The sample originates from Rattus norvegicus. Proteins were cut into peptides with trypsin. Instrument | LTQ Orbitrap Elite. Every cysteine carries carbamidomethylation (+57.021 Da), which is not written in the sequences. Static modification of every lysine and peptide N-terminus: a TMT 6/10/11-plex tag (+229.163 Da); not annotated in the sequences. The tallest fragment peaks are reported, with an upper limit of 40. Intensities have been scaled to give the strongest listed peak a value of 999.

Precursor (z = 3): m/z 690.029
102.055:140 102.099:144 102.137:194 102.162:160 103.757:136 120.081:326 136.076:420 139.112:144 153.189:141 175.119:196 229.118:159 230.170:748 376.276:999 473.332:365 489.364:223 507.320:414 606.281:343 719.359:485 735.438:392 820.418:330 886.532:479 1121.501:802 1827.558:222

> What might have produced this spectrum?
CDTLTEGDLVDLMK (prob. 0.99)

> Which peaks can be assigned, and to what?
376.276: y1
1121.501: b8
230.170: whole tag
719.359: b4
507.320: y2
735.438: y4
606.281: b3
820.418: b5
229.118: internal DL
102.055: E immonium

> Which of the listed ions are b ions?
b3, b4, b5 and b8.

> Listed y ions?
y1, y2 and y4.

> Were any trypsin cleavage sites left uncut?
The peptide contains none.

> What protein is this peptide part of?
Carbonyl reductase [NADPH] 3 (Cbr3, B2GV72), residues 160 to 173.